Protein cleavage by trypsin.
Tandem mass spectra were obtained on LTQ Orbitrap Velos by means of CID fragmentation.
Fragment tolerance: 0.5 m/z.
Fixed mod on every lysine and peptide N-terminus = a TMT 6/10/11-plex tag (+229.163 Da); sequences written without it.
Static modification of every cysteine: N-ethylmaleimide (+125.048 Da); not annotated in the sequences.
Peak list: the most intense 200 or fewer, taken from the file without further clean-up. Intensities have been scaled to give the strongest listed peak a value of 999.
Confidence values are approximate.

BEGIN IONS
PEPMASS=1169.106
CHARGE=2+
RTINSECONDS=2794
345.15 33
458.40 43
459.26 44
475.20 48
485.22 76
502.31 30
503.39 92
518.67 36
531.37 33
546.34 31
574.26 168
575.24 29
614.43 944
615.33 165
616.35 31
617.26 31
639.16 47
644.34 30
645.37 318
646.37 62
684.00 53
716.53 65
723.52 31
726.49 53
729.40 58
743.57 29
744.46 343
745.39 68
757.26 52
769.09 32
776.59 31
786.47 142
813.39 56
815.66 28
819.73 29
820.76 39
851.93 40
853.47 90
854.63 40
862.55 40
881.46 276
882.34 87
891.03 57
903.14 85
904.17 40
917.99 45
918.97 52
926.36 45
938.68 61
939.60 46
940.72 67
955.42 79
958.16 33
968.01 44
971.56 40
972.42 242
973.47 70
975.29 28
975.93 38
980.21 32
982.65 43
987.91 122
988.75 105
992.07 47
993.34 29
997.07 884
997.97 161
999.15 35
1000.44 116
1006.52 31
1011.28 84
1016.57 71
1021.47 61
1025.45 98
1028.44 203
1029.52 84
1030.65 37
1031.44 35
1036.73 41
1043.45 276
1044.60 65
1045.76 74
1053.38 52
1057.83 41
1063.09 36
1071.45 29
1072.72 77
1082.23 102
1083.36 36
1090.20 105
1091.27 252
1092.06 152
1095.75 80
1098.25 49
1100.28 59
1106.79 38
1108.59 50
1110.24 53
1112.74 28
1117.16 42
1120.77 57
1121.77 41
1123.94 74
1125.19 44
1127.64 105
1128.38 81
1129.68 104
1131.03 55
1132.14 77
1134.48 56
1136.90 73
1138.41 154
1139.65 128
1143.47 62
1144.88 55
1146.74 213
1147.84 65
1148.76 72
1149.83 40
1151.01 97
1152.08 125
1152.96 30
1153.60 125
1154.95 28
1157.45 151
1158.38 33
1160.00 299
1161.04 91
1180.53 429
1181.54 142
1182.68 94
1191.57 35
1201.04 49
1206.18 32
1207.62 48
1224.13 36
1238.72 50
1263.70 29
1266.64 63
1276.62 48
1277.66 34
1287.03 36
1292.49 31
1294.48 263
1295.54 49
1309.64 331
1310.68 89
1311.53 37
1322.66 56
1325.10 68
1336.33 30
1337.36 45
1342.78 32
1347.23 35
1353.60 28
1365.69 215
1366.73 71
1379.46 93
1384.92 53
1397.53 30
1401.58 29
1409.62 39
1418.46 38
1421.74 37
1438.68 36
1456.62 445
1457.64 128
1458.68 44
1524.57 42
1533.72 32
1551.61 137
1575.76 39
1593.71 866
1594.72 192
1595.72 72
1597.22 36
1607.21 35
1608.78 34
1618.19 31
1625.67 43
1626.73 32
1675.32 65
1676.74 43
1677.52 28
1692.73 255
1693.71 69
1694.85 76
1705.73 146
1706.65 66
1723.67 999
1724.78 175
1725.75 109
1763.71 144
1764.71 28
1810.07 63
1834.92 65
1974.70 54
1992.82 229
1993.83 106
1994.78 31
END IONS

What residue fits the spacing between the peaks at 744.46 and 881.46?
A difference of 137.00 is observed; it matches histidine (H), residue mass 137.06.

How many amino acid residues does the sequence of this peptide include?
20 residues.

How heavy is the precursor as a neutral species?
Computed: 2336.197 Da. Method: (m/z − 1.00728) × 2.

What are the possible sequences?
{"DGTAAVHFEHAWGDGVAVLR": "99%"}

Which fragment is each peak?
b1 (345.15), a3 (475.20), b3-H2O (485.22), b4 (574.26), b4 iso1 (575.24), y6 (614.43), y6 iso1 (615.33), b5 (645.37), b5 iso1 (646.37), y7 (729.40), b6 (744.46), b6 iso1 (745.39), y8 (786.47), a7 or b14-H2O^2 (853.47), b7 (881.46), b7 iso1 (882.34), y9-NH3 (955.42), y9 (972.42), y9 iso1 (973.47), y19-H2O^2 (987.91), y19^2 (997.07), a8 (1000.44), y10-H2O or b18^2 (1025.45), b8 (1028.44), b8 iso1 (1029.52), y10 (1043.45), y10 iso1 (1044.60), b9 (1157.45), b9 iso1 (1158.38), prec-H2O^2 (1160.00), y11 (1180.53), y11 iso1 (1181.54), b10-H2O (1276.62), b10-H2O iso1 (1277.66), b10 (1294.48), b10 iso1 (1295.54), y12 (1309.64), y12 iso1 (1310.68), b11 (1365.69), b11 iso1 (1366.73), y13-H2O (1438.68), y13 (1456.62), y13 iso1 (1457.64), b12-H2O (1533.72), b12 (1551.61), y14-H2O (1575.76), y14 (1593.71), y14 iso1 (1594.72), b13 (1608.78), y15 (1692.73), y15 iso1 (1693.71), b14-H2O (1705.73), b14-H2O iso1 (1706.65), b14 (1723.67), b14 iso1 (1724.78), y16 or b15-NH3 (1763.71), y17 (1834.92), y19 (1992.82), y19 iso1 (1993.83)

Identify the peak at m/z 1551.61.
The identity of the m/z 1551.61 peak is b12: the first 12 residues (DGTAAVHFEHAW), charge 1+.

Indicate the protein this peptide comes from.
Carnitine O-palmitoyltransferase 2, mitochondrial (Cpt2, P52825), residues 363 to 382.